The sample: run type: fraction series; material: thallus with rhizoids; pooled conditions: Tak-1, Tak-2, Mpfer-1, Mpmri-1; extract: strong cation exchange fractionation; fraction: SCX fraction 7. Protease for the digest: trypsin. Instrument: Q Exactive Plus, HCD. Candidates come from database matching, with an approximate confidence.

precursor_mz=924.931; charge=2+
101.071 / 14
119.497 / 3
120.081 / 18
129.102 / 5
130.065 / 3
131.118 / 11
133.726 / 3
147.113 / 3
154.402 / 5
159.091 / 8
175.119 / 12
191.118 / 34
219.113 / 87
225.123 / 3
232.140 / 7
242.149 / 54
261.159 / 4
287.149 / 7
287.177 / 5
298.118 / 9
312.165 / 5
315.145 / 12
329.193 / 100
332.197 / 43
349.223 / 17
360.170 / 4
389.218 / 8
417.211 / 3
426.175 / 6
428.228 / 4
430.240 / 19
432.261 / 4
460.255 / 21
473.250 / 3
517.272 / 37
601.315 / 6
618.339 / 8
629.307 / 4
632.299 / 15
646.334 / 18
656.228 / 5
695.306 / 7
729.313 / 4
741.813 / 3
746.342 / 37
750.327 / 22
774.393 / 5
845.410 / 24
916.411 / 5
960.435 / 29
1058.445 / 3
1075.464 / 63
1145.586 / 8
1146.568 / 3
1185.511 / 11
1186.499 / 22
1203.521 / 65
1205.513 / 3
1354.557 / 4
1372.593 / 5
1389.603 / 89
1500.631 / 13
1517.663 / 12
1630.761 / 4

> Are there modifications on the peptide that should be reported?
Nope.

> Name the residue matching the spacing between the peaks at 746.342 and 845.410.
Taking the difference yields 99.068, in agreement with valine (V), residue mass 99.068.

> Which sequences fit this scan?
  AFLQWQDDVNDSTPGR	99%

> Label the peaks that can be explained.
101.071  Q immonium
120.081  F immonium
159.091  W immonium
175.119  y1
191.118  a2
219.113  b2
232.140  y2
242.149  LQ internal
261.159  FL internal
287.149  QW-CO internal
312.165  y3-NH3
315.145  QW internal
329.193  y3
332.197  b3
389.218  FLQ internal
428.228  LQW internal
430.240  y4
432.261  a4
460.255  b4
517.272  y5
618.339  a5
629.307  b5-NH3
632.299  y6
646.334  b5
695.306  y12^2+
729.313  y7-NH3
746.342  y7
750.327  y13-H2O^2+
774.393  b6
845.410  y8
916.411  precursor-NH3^2+
960.435  y9
1058.445  y10-NH3
1075.464  y10
1185.511  y11-H2O
1186.499  y11-NH3
1203.521  y11
1389.603  y12
1500.631  y13-NH3
1517.663  y13

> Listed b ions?
b2, b3, b4, b5 and b6.

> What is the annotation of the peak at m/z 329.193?
m/z 329.193 is due to y3, that is, the last 3 residues (PGR), charge 1+.

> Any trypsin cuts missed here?
No missed sites.